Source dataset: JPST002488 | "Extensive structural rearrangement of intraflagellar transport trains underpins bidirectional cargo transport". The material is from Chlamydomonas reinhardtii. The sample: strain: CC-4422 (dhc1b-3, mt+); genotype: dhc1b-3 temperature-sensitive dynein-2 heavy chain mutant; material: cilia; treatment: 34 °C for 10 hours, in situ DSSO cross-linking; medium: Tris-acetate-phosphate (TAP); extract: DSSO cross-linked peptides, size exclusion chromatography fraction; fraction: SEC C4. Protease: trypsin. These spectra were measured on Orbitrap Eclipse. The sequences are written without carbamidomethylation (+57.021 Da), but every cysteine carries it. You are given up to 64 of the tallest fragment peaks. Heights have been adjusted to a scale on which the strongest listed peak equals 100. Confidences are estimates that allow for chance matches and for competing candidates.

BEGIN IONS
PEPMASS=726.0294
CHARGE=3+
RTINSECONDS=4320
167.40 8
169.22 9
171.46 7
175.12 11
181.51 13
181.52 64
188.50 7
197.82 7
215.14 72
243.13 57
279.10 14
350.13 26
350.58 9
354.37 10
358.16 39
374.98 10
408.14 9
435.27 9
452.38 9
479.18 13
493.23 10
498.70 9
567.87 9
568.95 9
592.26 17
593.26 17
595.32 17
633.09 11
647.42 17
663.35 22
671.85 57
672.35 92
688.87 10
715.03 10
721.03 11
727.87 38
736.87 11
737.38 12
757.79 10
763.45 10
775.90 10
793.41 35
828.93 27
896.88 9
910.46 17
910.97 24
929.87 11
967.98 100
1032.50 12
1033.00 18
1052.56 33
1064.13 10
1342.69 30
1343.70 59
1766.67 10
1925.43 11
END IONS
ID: LEDYALEPGHSAMDLVLFR
Chance of being right: 0.90
Molecular formula: C98H150N24O30S
Share of listed intensity explained: 37%
Observed mass: 2175.066 Da
Residues whose order the peaks leave open: L1-E2, Y4-A5, L6-E7, P8-D14, L15-V16, L17-F18
Assigned peaks: 175.12: y(1) | 215.14: a(2) | 243.13: b(2) | 350.13: int(DYA) | 358.16: b(3) | 408.14: int(EDY) | 435.27: y(3) | 479.18: int(EDYA) | 592.26: b(5) | 647.42: y(5) | 671.85: y(12)++ | 672.35: y(12)++ M+1 | 1342.69: y(12)